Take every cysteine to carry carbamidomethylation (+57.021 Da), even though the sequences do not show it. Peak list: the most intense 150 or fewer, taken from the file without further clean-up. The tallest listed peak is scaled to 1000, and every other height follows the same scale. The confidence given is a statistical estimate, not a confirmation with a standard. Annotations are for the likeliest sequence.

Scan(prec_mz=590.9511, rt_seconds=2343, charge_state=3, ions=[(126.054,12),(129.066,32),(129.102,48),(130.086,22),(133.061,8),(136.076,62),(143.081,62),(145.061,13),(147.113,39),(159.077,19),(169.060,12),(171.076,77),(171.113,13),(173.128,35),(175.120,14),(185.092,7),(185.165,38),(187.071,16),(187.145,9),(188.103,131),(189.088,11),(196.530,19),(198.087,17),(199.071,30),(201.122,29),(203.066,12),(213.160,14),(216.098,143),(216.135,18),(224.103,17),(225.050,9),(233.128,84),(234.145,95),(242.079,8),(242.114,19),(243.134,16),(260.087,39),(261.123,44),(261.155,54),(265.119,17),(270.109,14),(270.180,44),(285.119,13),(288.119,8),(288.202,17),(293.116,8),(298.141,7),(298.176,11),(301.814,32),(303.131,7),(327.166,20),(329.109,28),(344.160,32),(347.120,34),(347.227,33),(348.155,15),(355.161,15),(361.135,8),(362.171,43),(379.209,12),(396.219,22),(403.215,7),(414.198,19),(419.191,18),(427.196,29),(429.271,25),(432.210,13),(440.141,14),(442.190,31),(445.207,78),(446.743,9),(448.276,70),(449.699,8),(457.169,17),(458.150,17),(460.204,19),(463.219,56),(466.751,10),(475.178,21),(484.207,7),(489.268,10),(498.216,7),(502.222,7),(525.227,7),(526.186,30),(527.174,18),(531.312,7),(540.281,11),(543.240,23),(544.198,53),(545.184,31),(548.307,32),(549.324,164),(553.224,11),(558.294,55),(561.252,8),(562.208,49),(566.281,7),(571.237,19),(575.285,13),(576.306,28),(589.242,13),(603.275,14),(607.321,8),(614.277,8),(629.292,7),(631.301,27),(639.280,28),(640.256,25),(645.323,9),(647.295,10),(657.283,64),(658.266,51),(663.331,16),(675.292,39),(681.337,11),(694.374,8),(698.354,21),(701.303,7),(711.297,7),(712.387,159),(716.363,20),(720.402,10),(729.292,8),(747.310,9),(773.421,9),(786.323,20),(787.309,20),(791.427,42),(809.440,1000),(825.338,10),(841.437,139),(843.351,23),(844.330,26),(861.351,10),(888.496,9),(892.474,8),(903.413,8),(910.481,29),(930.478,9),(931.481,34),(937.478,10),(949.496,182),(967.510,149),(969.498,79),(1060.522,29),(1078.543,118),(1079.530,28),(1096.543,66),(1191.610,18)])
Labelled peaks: 147.11 -> y1, 234.15 -> y2, 347.23 -> y3, 448.28 -> y4, 549.32 -> y5, 712.39 -> y6, 809.44 -> y7, 910.48 -> y8, 967.51 -> y9, 1096.54 -> y10, 216.10 -> b2, 303.13 -> b3, 475.18 -> b5, 562.21 -> b6, 675.29 -> b7, 861.35 -> b9, 129.10 -> y1-H2O, 130.09 -> y1-NH3, 216.14 -> y2-H2O, 531.31 -> y5-H2O, 694.37 -> y6-H2O, 791.43 -> y7-H2O, 396.22 -> y7-H2O 2+, 892.47 -> y8-H2O, 446.74 -> y8-H2O 2+, 949.50 -> y9-H2O, 1078.54 -> y10-H2O, 1079.53 -> y10-NH3, 198.09 -> b2-H2O, 199.07 -> b2-NH3, 285.12 -> b3-H2O, 457.17 -> b5-H2O, 458.15 -> b5-NH3, 544.20 -> b6-H2O, 545.18 -> b6-NH3, 657.28 -> b7-H2O, 658.27 -> b7-NH3, 786.32 -> b8-H2O, 787.31 -> b8-NH3, 843.35 -> b9-H2O, 844.33 -> b9-NH3, 188.10 -> a2, 647.30 -> a7, 145.06 -> internal SG, 159.08 -> internal GT, 169.06 -> internal EG-H2O, 171.08 -> internal TS-H2O, 173.13 -> internal SL-CO, 187.07 -> internal EG, 189.09 -> internal TS, 201.12 -> internal SL, 203.07 -> internal DS, 233.13 -> internal PY-CO, 242.08 -> internal SGD-H2O, 243.13 -> internal LE, 260.09 -> internal SGD, 261.12 -> internal PY, 265.12 -> internal YT, 270.11 -> internal EGT-H2O, 288.12 -> internal EGT, 344.16 -> internal TPY-H2O, 347.12 -> internal SGDS, 361.14 -> internal TSGD, 362.17 -> internal TPY, 419.19 -> internal GTPY, 463.22 -> internal TPYT, 576.31 -> internal PYTTI, 663.33 -> internal PYTTIS, 136.08 -> imm. Y
Proposed sequence: NTSGDSLEGTPYTTISK
Confidence in the match: 99%
Modified residues: none
Molecular formula: C74H119N19O31
Calculated mass: 1769.8319 Da
Precursor error: -0.3 ppm
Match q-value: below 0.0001
Protein: UBA domain-containing protein (SMACR_07551, A0A8S8ZZB0)
Organism: Sordaria macrospora
Order taken from the database: N1-T2, G4-D5
Probably co-isolated: VLGAPLPETER, charge 2, m/z 591.33; its peaks: 175.12 -> y1, 213.16 -> b2, 270.18 -> b3, 631.30 -> y5, 841.44 -> y7, 969.50 -> y9

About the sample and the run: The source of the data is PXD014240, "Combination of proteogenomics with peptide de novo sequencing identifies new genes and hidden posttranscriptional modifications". Sampled organism(s): Sordaria macrospora. Recorded for this sample: strain: R19027 (wild type); genotype: wild type; genome: PRJNA391581; material: mycelium; time: 7 days; medium: BMM liquid medium; method: trypsin digestion, pH 8. Proteolysis: trypsin.